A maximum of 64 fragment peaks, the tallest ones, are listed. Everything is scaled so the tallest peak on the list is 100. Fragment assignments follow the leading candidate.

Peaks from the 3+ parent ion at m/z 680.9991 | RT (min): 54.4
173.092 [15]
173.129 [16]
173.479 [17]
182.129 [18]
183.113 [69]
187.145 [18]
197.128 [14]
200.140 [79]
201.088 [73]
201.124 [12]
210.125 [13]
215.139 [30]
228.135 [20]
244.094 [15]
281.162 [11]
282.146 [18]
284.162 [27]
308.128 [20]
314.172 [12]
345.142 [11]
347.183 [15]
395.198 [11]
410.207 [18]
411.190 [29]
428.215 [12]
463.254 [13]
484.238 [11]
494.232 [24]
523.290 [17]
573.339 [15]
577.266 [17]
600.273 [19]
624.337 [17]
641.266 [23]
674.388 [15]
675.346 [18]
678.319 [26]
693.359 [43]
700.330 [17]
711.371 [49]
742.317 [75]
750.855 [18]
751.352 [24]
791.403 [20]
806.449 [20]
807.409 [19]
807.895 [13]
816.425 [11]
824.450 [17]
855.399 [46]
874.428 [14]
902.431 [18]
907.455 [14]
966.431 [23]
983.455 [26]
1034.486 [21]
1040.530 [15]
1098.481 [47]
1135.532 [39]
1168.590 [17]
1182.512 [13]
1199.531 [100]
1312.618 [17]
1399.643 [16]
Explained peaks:
  173.092 int. AE-CO
  173.129 int. SI-CO
  183.113 int. SI-H2O
  187.145 int. LT-CO
  197.128 int. LT-H2O
  200.140 a2
  201.088 int. AE
  201.124 int. SI
  210.125 b2-H2O
  215.139 int. LT
  228.135 b2
  244.094 int. DQ
  281.162 b3-H2O
  282.146 b3-NH3
  308.128 y2
  314.172 int. AEL
  345.142 int. TDQ
  410.207 b4-H2O
  411.190 b4-NH3
  428.215 b4
  494.232 y3
  523.290 b5-H2O
  577.266 y4-CH4SO
  600.273 y9++
  624.337 b6-H2O
  641.266 y4
  678.319 y5-CH4SO
  700.330 y11++
  711.371 b7-H2O
  742.317 y5
  750.855 y12++
  751.352 y12++ isotope
  791.403 y6-CH4SO
  824.450 b8-H2O
  855.399 y6
  966.431 y7-NH3
  983.455 y7
  1034.486 y8-CH4SO
  1040.530 b10-H2O
  1098.481 y8
  1135.532 y9-CH4SO
  1168.590 b11-H2O
  1182.512 y9-NH3
  1199.531 y9
  1312.618 y10
  1399.643 y11
What it could be: {"QVAELTSITDQLTM[+15.9949]K[+58.0055]C[+58.0055]K": "moderate"}

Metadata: Material from Mytilus edulis was analysed. Gel bands reduced with DTT, alkylated with iodoacetic acid, trypsin digested; nano-LC on Acclaim PepMap C18, 3 h 2-35% acetonitrile gradient; Orbitrap Fusion, MS1 120,000 resolution, HCD MS2 at top speed. The proteins underwent trypsin digestion. Note that the instrument was Orbitrap Fusion.